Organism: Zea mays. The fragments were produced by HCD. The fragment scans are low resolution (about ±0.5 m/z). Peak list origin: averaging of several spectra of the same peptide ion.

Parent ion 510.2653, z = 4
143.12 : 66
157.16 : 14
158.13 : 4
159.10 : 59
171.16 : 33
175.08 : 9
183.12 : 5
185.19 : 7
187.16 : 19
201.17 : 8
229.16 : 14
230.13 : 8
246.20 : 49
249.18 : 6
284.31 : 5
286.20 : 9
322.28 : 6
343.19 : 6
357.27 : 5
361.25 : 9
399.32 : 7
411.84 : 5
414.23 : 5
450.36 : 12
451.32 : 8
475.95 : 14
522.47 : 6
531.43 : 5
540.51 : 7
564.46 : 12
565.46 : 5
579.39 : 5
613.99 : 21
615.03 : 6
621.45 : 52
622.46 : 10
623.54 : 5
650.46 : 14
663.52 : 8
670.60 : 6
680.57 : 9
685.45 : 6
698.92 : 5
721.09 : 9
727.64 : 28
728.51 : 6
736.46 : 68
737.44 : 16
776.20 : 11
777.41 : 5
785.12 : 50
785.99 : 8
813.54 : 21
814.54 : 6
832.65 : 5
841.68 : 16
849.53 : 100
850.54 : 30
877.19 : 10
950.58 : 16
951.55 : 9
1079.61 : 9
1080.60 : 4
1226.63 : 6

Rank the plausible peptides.
1. SVVAIDGGLFEHYAEFRK (0.99)

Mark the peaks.
450.36 (y3); 579.39 (y4); 650.46 (y5); 813.54 (y6); 950.58 (y7); 475.95 (y7²⁺); 1079.61 (y8); 540.51 (y8²⁺); 1226.63 (y9); 613.99 (y9²⁺); 670.60 (y10²⁺); 698.92 (y11²⁺); 727.64 (y12²⁺); 785.12 (y13²⁺); 841.68 (y14²⁺); 877.19 (y15²⁺); 187.16 (b2); 286.20 (b3); 357.27 (b4); 776.20 (y13-H2O²⁺); 832.65 (y14-H2O²⁺); 159.10 (a2); 814.54 (y6+i); 951.55 (y7+i); 1080.60 (y8+i)

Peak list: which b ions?
b2, b3 and b4.

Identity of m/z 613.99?
m/z 613.99 is due to y9²⁺, that is, the last 9 residues (FEHYAEFRK), charge 2+.

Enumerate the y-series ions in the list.
y3, y4, y5, y6, y7, y8, y9, y10, y11, y12, y13, y14 and y15.